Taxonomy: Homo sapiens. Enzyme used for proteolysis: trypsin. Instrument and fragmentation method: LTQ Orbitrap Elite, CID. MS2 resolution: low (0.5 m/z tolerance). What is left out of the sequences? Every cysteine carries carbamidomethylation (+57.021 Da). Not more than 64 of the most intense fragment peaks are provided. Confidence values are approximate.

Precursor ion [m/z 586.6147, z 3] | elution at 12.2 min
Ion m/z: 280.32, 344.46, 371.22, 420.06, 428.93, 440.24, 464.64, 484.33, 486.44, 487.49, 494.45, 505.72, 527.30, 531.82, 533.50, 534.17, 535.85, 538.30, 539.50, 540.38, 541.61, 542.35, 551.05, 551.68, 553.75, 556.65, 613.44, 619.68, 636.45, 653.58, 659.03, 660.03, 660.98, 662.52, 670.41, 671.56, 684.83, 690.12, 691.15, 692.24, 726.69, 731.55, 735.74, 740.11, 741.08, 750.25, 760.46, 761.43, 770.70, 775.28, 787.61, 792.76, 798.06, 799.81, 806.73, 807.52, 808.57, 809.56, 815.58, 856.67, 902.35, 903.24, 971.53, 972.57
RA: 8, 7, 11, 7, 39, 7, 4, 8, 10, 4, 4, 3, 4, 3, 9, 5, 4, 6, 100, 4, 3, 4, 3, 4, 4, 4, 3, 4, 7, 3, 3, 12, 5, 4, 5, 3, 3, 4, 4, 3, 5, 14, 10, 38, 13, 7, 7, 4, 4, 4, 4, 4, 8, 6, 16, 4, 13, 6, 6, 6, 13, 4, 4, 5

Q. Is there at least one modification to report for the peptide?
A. No, there is none to report.

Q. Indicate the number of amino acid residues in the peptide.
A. 15 residues.

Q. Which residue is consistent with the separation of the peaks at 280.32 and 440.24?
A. The two peaks differ by 159.92; this matches cysteine (C) with carbamidomethylation, residue mass 160.03.

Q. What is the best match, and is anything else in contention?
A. AAHCFTVDDKEHSIK
P(correct): 0.99
Other possibilities: -

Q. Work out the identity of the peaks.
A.
280.32	b3
371.22	y6²⁺
428.93	y7²⁺
440.24	b4
484.33	y4
486.44	y8²⁺
533.50	y13-H2O³⁺
535.85	y9²⁺
539.50	y13³⁺
613.44	y5
660.03	y11²⁺
740.11	y12²⁺
806.73	b14²⁺
808.57	y13²⁺
902.35	b8
903.24	b8 13C
971.53	y8

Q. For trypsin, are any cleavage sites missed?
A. Cleavage did not occur after K10; the total is 1.

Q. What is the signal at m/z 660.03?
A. m/z 660.03, ion y11²⁺, the last 11 residues (FTVDDKEHSIK), charge 2+.

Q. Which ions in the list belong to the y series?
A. y4, y5, y6, y7, y8, y9, y11, y12 and y13.